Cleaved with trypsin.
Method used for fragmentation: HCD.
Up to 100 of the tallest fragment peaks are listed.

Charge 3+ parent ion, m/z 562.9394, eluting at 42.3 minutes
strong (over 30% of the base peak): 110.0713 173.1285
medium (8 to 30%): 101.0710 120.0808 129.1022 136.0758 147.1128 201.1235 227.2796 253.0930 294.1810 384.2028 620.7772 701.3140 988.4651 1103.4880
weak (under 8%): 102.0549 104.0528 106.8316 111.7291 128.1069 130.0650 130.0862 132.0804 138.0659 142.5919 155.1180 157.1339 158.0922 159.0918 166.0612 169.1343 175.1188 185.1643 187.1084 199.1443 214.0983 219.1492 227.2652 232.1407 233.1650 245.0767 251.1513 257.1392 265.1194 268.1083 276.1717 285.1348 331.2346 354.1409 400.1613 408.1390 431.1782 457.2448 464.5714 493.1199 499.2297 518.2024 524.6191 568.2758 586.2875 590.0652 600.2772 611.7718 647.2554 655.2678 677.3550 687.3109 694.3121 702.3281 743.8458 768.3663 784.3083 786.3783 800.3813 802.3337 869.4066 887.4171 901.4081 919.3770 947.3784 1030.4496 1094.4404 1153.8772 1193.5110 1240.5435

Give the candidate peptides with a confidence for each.
TVVFHDTSVDEYFK 98%

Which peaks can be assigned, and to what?
a2 173.1285, imm(H) 110.0713, y10 2+ 620.7772, imm(F) 120.0808, imm(Y) 136.0758, b2 201.1235, y9 1103.4880, y1-H2O 129.1022, y2 294.1810, y1 147.1128, int. HD 253.0930, y8 988.4651, int. VFH 384.2028, y5 701.3140, y4-NH3 2+ 285.1348, y1-NH3 130.0862, y4 586.2875, y3 457.2448, y12 2+ 743.8458, y10 1240.5435, int. VFHD 499.2297, b8 887.4171, y11 2+ 694.3121, int. DE 245.0767, int. FHD 400.1613, imm(E) 102.0549, int. DEY 408.1390, y10-H2O 2+ 611.7718, int. SV 187.1084, y4-H2O 568.2758, int. SVDE 431.1782, int. VV 199.1443, int. HDT 354.1409, b8-H2O 869.4066, y2-H2O 276.1717

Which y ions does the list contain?
y1, y2, y3, y4, y5, y8, y9, y10, y11 and y12.